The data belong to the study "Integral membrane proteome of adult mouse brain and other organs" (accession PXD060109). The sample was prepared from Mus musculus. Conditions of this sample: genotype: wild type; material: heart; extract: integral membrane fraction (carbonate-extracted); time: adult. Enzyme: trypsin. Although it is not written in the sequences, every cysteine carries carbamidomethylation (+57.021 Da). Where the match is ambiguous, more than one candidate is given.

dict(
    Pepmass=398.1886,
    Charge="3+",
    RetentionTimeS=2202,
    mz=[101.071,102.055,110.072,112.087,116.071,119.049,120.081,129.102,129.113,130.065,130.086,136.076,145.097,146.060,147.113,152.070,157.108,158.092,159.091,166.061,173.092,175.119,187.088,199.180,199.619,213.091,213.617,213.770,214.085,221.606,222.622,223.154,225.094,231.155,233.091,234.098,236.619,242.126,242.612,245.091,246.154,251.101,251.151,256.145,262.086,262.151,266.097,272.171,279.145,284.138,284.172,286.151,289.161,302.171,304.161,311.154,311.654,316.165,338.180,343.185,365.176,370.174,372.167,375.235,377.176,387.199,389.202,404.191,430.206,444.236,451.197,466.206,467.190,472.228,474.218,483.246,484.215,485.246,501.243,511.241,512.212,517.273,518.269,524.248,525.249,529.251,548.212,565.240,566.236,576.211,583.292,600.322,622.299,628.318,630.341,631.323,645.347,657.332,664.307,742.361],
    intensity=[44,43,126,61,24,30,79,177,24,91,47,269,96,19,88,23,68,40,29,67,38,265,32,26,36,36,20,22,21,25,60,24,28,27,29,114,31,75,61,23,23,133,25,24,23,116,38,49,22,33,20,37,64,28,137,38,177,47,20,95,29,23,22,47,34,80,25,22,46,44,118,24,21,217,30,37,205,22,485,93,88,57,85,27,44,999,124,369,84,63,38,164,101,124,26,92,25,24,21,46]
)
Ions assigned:
175.119 y1
304.161 y2
451.197 y3
565.240 y4
664.307 y5
343.185 b2
472.228 b3
236.619 b3^2
529.251 b4
628.318 b5
742.361 b6
157.108 y1-H2O
158.092 y1-NH3
286.151 y2-H2O
387.199 y3-CH4SO
501.243 y4-CH4SO
548.212 y4-NH3
657.332 y6-CH4SO
511.241 b4-H2O
129.113 a1
444.236 a3
600.322 a5
102.055 immonium E
112.087 immonium R-NH3
159.091 immonium W
Potential peptides:
1) RWEGVNM[Oxidation]ER, 0.99
Intensity explained: 48%
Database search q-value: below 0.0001
Protein: Electron transfer flavoprotein-ubiquinone oxidoreductase, mitochondrial (Etfdh, Q921G7)
Taxon: Mus musculus
Observed mass: 1191.544 Da